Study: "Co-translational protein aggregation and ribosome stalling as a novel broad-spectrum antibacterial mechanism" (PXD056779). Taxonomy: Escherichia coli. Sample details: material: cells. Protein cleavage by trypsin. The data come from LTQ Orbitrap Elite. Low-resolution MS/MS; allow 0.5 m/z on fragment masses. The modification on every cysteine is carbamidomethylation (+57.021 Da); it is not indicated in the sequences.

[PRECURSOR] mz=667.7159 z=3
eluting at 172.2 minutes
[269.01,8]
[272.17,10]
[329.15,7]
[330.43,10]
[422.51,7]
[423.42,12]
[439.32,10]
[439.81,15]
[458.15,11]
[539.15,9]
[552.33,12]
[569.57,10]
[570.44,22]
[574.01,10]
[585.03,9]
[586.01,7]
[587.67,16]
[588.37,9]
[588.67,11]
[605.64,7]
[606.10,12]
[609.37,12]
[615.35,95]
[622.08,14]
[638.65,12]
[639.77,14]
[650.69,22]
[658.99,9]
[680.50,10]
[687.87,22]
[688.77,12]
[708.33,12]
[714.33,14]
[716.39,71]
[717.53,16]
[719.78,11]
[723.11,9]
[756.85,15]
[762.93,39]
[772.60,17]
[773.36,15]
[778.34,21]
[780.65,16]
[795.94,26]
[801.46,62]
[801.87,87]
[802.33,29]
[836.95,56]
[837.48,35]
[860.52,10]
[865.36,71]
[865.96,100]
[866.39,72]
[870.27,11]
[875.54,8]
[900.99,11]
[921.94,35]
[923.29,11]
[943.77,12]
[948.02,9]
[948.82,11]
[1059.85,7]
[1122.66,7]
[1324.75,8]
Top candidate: SAIGAGLGSLVGAGIGALSSSKK (prob. 99%)
Molecular formula: C86H153N25O29; Matched intensity: 41%; Bonds covered: 8 of 22; Taxon: Escherichia coli; Residues whose order the peaks leave open: S1-A2, G6-L7, L10-L18, S19-K23
Annotated peaks:
y(20)^2: 865.96
y(21)^3: 615.35
y(18)^2: 801.87
y(16)^2: 716.39
y(19)^2: 836.95
y(21)^2: 921.94
b(7): 570.44
y(15)^2: 687.87
b(9): 714.33
b(7)-H2O: 552.33
b(8)-H2O or y(21)-H2O^3: 609.37
b(3): 272.17
b(6)-H2O: 439.32
y(5)^2: 269.01
b(4): 329.15